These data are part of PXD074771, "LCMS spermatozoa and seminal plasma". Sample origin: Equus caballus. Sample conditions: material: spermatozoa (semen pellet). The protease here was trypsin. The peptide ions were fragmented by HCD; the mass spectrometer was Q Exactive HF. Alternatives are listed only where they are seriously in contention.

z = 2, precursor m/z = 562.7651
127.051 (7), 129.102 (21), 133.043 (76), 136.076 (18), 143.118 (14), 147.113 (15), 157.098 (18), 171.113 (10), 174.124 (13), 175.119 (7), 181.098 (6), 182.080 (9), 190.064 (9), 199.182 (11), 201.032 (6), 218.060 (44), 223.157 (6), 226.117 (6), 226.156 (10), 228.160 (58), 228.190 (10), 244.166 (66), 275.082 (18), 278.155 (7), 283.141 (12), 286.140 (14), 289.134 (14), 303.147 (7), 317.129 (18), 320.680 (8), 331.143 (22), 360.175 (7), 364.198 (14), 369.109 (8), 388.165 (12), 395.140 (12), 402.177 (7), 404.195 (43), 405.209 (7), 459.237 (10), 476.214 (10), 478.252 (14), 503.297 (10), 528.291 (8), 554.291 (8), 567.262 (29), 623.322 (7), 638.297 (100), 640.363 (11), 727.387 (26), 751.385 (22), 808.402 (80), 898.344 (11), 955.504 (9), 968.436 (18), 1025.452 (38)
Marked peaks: [(129.102, "a2"), (133.043, "immonium C(cam)"), (136.076, "immonium Y"), (143.118, "int. GI-28"), (147.113, "y1"), (157.098, "b2"), (171.113, "int. GI"), (190.064, "int. GC[Carbamidomethyl]-28"), (218.060, "int. GC[Carbamidomethyl]"), (226.156, "y2-18"), (244.166, "y2"), (275.082, "int. GC[Carbamidomethyl]G"), (289.134, "a3"), (317.129, "b3"), (331.143, "int. C[Carbamidomethyl]GI"), (388.165, "int. GC[Carbamidomethyl]GI"), (395.140, "int. AYC[Carbamidomethyl]"), (404.195, "y3"), (476.214, "y8-17^2"), (567.262, "y4"), (638.297, "y5"), (751.385, "y6"), (808.402, "y7"), (968.436, "y8"), (1025.452, "y9")]
First choice: VGC[Carbamidomethyl]GIAYC[Carbamidomethyl]PK, 0.99
Mods: carbamidomethylation on C3 and carbamidomethylation on C8
Formula: C48H77N13O14S2
Calculated mass: 1123.5154 Da
Error: +0.2 ppm
Backbone bonds with an ion: 9 of 9
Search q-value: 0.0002
Observed mass: 1123.516 Da
Residues the ladder does not order: none